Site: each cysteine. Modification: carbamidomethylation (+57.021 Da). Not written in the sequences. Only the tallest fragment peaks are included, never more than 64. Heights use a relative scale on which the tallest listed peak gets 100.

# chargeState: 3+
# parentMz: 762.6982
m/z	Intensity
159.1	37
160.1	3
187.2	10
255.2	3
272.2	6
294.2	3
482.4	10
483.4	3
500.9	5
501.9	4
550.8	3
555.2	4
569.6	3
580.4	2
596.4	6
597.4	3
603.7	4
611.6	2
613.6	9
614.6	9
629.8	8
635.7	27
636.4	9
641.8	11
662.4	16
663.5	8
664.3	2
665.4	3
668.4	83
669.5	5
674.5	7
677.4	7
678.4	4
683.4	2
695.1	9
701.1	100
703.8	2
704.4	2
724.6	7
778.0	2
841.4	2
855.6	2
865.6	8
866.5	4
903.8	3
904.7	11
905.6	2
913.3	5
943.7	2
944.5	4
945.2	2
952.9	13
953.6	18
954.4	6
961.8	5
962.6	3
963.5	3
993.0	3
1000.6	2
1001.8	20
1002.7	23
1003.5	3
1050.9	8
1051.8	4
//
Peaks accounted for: 272.2 -> y(2) +PR, 482.4 -> y(4) +PL, 596.4 -> y(5) +N, 683.4 -> y(6) +S, 963.5 -> y(8) +S(ph)L, 953.6 -> y(16)²⁺, 636.4 -> y(16)³⁺, 1050.9 -> y(18)²⁺ +PP, 701.1 -> y(18)³⁺, 187.2 -> b(2) +SV, 662.4 -> b(12)²⁺, 255.2 -> y(2)-NH3, 665.4 -> y(6)-H2O, 865.6 -> y(8)-H3PO4, 613.6 -> b(12)-H3PO4²⁺, 159.1 -> a(2), 668.4 -> y(17)³⁺ or y(18)-H3PO4³⁺, 1001.8 -> y(18)-H3PO4²⁺ or y(17)²⁺, 483.4 -> y(4) M+1, 866.5 -> y(8)-H3PO4 M+1
Rank 1: SVPPVARSS(ph)PQHS(ph)LSNPLPR, 40%; or SVPPVARSS(ph)PQHSLS(ph)NPLPR, 35%; or SVPPVARS(ph)SPQHS(ph)LSNPLPR, 15%; or SVPPVARS(ph)SPQHSLS(ph)NPLPR, 10%
Taxon: Homo sapiens
Neutral mass: 2285.073 Da

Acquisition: Species sampled: Homo sapiens. The study asks how Tousled-like kinases TLK1 and TLK2 are recruited to damaged chromatin. This dataset holds tandem affinity purification mass spectrometry of tagged wild-type TLK1 and TLK2 expressed in HEK293T cells to identify their interaction partners. Sample conditions: strain: HEK293T; material: cell lysate, soluble fraction; genotype: overexpression of SFB-tagged TLK2 wild type; treatment: bait SFB-TLK2; time: 24 hours after transfection; medium: DMEM with 10% fetal bovine serum; extract: tandem affinity purification (streptavidin, S-protein). Data acquired on Orbitrap Fusion. MS2 resolution: low (0.5 m/z tolerance).